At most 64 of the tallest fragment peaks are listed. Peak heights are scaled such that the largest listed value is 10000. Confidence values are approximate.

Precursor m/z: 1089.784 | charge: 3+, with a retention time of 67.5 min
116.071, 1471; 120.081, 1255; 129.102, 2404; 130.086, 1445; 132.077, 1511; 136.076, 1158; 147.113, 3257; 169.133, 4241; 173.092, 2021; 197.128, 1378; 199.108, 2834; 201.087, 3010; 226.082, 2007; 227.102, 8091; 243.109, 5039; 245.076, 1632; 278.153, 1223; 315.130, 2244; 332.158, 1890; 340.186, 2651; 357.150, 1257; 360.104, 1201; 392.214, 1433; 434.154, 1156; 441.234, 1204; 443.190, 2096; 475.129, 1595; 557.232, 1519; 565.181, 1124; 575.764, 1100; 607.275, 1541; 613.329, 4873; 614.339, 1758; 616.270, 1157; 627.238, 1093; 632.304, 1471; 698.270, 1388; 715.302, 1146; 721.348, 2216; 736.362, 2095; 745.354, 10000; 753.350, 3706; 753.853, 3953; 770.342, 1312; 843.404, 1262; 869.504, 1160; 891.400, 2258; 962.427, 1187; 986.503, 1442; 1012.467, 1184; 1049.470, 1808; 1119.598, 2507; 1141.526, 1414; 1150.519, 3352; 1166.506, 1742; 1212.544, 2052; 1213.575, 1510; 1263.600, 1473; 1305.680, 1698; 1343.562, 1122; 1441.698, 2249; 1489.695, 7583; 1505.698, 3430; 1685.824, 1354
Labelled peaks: 147.113 y1 +K; 278.153 y2 +M; 607.275 y5 +EEA; 891.400 y7 +HF; 962.427 y8 +A; 1049.470 y9 +S; 1150.519 y10 +T; 575.764 y10++; 1263.600 y11 +I; 632.304 y11++; 1489.695 y13 +PE; 745.354 y13++; 1685.824 y15 +PV; 843.404 y15++; 201.087 b2 +AE; 315.130 b3 +N; 443.190 b4 +Q; 557.232 b5 +N; 715.302 b7 +SA; 129.102 y1-H2O; 130.086 y1-NH3; 627.238 b6-NH3; 698.270 b7-NH3; 173.092 a2; 169.133 int PV-CO; 197.128 int PV; 199.108 int PE-CO; 227.102 int PE; 243.109 int NQ; 245.076 int DE; 340.186 int PEI; 357.150 int NQN; 360.104 int DED; 441.234 int PEIT; 475.129 int DEDD; 120.081 F immonium
Potential peptides:
* AENQNSAMDM[Oxidation]DEDDPVPEITSAHFEEAMK (0.50)
* AENQNSAM[Oxidation]DMDEDDPVPEITSAHFEEAMK (0.45)
Too few site-determining ions to place the modification firmly.
Precursor neutral mass: 3266.330 Da

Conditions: The biological material was derived from Drosophila melanogaster. Proteins were cut into peptides with trypsin. Acquired on Q Exactive with HCD.